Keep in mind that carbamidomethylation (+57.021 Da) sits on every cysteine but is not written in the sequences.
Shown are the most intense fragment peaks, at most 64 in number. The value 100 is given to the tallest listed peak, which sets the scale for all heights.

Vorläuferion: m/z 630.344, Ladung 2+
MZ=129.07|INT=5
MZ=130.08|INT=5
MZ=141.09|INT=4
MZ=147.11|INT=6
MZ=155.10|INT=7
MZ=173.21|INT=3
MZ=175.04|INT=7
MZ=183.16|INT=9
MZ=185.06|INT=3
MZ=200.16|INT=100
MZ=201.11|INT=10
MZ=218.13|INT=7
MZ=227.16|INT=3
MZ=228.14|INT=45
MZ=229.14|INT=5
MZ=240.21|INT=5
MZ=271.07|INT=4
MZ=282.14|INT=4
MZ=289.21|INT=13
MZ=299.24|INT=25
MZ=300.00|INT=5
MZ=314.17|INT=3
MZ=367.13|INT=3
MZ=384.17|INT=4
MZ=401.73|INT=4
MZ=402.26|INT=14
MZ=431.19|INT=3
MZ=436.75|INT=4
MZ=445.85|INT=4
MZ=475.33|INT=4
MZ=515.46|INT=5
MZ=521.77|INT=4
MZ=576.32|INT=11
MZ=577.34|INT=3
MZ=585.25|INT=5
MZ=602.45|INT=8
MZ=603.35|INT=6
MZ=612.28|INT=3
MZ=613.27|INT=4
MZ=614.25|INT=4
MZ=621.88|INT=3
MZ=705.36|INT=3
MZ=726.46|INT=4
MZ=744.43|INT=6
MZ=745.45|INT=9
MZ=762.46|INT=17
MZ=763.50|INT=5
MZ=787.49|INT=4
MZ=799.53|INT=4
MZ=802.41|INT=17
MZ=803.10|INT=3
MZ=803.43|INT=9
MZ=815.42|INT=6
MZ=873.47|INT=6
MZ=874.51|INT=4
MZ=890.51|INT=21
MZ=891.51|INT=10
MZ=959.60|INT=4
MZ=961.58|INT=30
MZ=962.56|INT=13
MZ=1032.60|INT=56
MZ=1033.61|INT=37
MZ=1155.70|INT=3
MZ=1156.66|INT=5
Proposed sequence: NIAAQCSILAAK - 99%
Elemental formula: C53H94N16O17S | Calculated mass: 1258.6704 Da | Matched intensity: 70% | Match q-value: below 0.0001 | Source protein: Iron-sulfur cluster carrier protein (Nmar_1234, A9A1F1) | Position in protein: 338-349 | Residues whose order the peaks leave open: N1-I2
Peak labels:
MZ=129.07|INT=5 <y1-H2O+>
MZ=130.08|INT=5 <y1-NH3+>
MZ=141.09|INT=4 <?>
MZ=147.11|INT=6 <y1+>
MZ=155.10|INT=7 <?>
MZ=173.21|INT=3 <?>
MZ=175.04|INT=7 <?>
MZ=183.16|INT=9 <?>
MZ=185.06|INT=3 <?>
MZ=200.16|INT=100 <a2+>
MZ=201.11|INT=10 <?>
MZ=218.13|INT=7 <y2+>
MZ=227.16|INT=3 <?>
MZ=228.14|INT=45 <b2+>
MZ=229.14|INT=5 <?>
MZ=240.21|INT=5 <?>
MZ=271.07|INT=4 <?>
MZ=282.14|INT=4 <b3-NH3+>
MZ=289.21|INT=13 <y3+>
MZ=299.24|INT=25 <b3+>
MZ=300.00|INT=5 <?>
MZ=314.17|INT=3 <?>
MZ=367.13|INT=3 <?>
MZ=384.17|INT=4 <?>
MZ=401.73|INT=4 <?>
MZ=402.26|INT=14 <y4+>
MZ=431.19|INT=3 <?>
MZ=436.75|INT=4 <?>
MZ=445.85|INT=4 <y8++>
MZ=475.33|INT=4 <?>
MZ=515.46|INT=5 <y5+>
MZ=521.77|INT=4 <?>
MZ=576.32|INT=11 <?>
MZ=577.34|INT=3 <?>
MZ=585.25|INT=5 <?>
MZ=602.45|INT=8 <y6+>
MZ=603.35|INT=6 <?>
MZ=612.28|INT=3 <?>
MZ=613.27|INT=4 <?>
MZ=614.25|INT=4 <?>
MZ=621.88|INT=3 <?>
MZ=705.36|INT=3 <?>
MZ=726.46|INT=4 <?>
MZ=744.43|INT=6 <y7-H2O+>
MZ=745.45|INT=9 <b7+ or y7-NH3+>
MZ=762.46|INT=17 <y7+>
MZ=763.50|INT=5 <y7+ iso1>
MZ=787.49|INT=4 <?>
MZ=799.53|INT=4 <?>
MZ=802.41|INT=17 <?>
MZ=803.10|INT=3 <?>
MZ=803.43|INT=9 <?>
MZ=815.42|INT=6 <?>
MZ=873.47|INT=6 <y8-NH3+>
MZ=874.51|INT=4 <y8-NH3+ iso1>
MZ=890.51|INT=21 <y8+>
MZ=891.51|INT=10 <y8+ iso1>
MZ=959.60|INT=4 <?>
MZ=961.58|INT=30 <y9+>
MZ=962.56|INT=13 <y9+ iso1>
MZ=1032.60|INT=56 <y10+>
MZ=1033.61|INT=37 <y10+ iso1>
MZ=1155.70|INT=3 <?>
MZ=1156.66|INT=5 <?>

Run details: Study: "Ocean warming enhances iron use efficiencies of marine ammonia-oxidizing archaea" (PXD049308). The biological material was derived from Nitrosopumilus maritimus SCM1. Recorded for this sample: strain: SCM1; material: whole cells; medium: trace metal clean medium with 1 mM ammonia. Proteins were digested with trypsin. Spectra from Orbitrap Fusion. MS2 resolution: low (0.5 m/z tolerance).